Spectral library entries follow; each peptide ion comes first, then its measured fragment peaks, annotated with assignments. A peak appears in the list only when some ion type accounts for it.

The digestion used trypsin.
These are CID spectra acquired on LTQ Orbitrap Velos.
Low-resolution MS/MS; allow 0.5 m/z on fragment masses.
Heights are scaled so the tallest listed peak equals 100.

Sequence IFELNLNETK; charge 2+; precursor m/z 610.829
    233.09/20 <a2>
    248.09/6 <y2>
    261.09/21 <b2>
    359.26/3 <y3-H2O>
    377.26/4 <y3>
    390.25/16 <b3>
    391.24/3 <b3 isotope>
    474.24/2 <y4-NH3>
    475.22/2 <a4>
    491.25/20 <y4>
    492.30/4 <y4 isotope>
    503.25/11 <b4>
    504.23/3 <b4 isotope>
    545.48/9 <y9-H2O 2+>
    554.46/16 <y9 2+>
    601.99/31 <parent-H2O 2+>
    604.42/7 <y5>
    713.47/7 <b6-NH3>
    714.56/4 <b6-NH3 isotope>
    718.41/39 <y6>
    719.38/9 <y6 isotope>
    730.45/8 <b6>
    831.52/38 <y7>
    832.49/12 <y7 isotope>
    942.48/5 <y8-H2O>
    943.51/6 <y8-NH3>
    956.58/4 <b8-NH3>
    960.53/100 <y8>
    961.53/29 <y8 isotope>
    973.58/5 <b8>
    1057.51/2 <b9-NH3>
    1074.57/2 <b9>
    1107.57/9 <y9>
    1108.58/3 <y9 isotope>
Confidence: 0.99

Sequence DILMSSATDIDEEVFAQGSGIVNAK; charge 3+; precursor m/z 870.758
    332.21/13 <y3>
    601.49/13 <y6>
    688.46/14 <y7>
    745.36/34 <y8>
    819.56/13 <b8>
    839.22/12 <y16 2+>
    856.40/16 <y9-NH3>
    944.52/20 <y10>
    1026.03/21 <y20 2+>
    1047.62/15 <b10>
    1069.74/34 <y21 2+>
    1135.16/18 <y22 2+>
    1140.25/100 <b22 2+>
    1191.92/19 <y23 2+>
    1232.88/31 <b24 2+>
Confidence: 0.99

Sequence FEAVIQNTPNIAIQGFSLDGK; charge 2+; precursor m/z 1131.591
    447.19/6 <b4>
    519.28/11 <y5>
    666.27/6 <y6>
    688.52/5 <b6>
    723.38/23 <y7>
    724.32/5 <y7 isotope>
    802.40/7 <b7>
    833.47/6 <y8-H2O>
    834.44/22 <y8-NH3>
    835.37/8 <y8-NH3 isotope>
    851.51/30 <y8>
    852.44/10 <y8 isotope>
    885.51/11 <b8-H2O>
    886.50/13 <b8-NH3>
    887.47/5 <b8-NH3 isotope>
    899.64/11 <y17-H2O 2+>
    903.40/16 <b8>
    908.51/10 <y17 2+>
    964.52/19 <y9>
    965.56/10 <y9 isotope>
    984.75/7 <y19-H2O 2+>
    993.73/13 <y19 2+>
    1035.54/40 <y10>
    1036.64/17 <y10 isotope>
    1114.57/12 <b10>
    1148.68/7 <y11>
    1210.71/5 <b11-NH3>
    1227.76/14 <b11>
    1228.66/11 <b11 isotope>
    1262.73/5 <y12>
    1298.63/8 <b12>
    1342.73/6 <y13-NH3>
    1359.70/100 <y13>
    1360.73/59 <y13 isotope>
    1393.79/5 <b13-H2O>
    1394.79/13 <b13-NH3>
    1395.90/5 <b13-NH3 isotope>
    1411.79/21 <b13>
    1412.77/15 <b13 isotope>
    1460.83/27 <y14>
    1461.87/16 <y14 isotope>
    1522.80/6 <b14-NH3>
    1539.85/6 <b14>
    1540.88/5 <b14 isotope>
    1557.76/10 <y15-NH3>
    1574.82/25 <y15>
    1575.87/24 <y15 isotope>
    1685.83/13 <y16-NH3>
    1686.89/12 <y16-NH3 isotope>
    1702.98/22 <y16>
    1703.97/19 <y16 isotope>
    1725.97/5 <b16-H2O>
    1726.92/6 <b16-NH3>
    1816.07/10 <y17>
    1816.94/6 <y17 isotope>
Confidence: 0.99

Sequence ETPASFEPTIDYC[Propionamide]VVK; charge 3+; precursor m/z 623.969
    381.25/9 <b4-H2O>
    468.26/12 <b5-H2O>
    519.42/17 <y4>
    554.96/100 <y9 2+>
    610.47/24 <y10-H2O 2+>
    633.22/8 <b6>
    682.39/16 <y5>
    736.59/14 <y12 2+>
    744.33/15 <b7-H2O>
    762.38/34 <b7>
    797.38/51 <y6>
    798.45/18 <y6 isotope>
    811.59/41 <y14-H2O 2+>
    820.67/57 <y14 2+>
    862.70/20 <b15 2+>
    910.45/12 <y7>
    1108.62/7 <y9>
Confidence: 0.99

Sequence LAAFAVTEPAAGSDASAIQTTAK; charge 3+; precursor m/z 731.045
    420.24/26 <y4>
    474.25/22 <b5>
    548.29/43 <y5>
    573.33/70 <b6>
    574.40/16 <b6 isotope>
    661.42/100 <y6>
    662.40/22 <y6 isotope>
    674.34/28 <b7>
    686.99/61 <b15 2+>
    695.02/74 <y15 2+>
    757.09/90 <b17-H2O 2+>
    759.63/23 <y16 2+>
    766.15/23 <b17 2+>
    803.38/92 <b8>
    804.49/27 <b8 isotope>
    810.14/59 <y17 2+>
    819.53/77 <y8>
    820.50/28 <y8 isotope>
    822.47/37 <b18 2+>
    859.41/24 <y18 2+>
    890.58/23 <y9>
    895.17/34 <y19 2+>
    937.25/38 <b20 2+>
    978.72/51 <b21-H2O 2+>
    1004.26/16 <y21 2+>
    1005.61/10 <y10>
Confidence: 0.99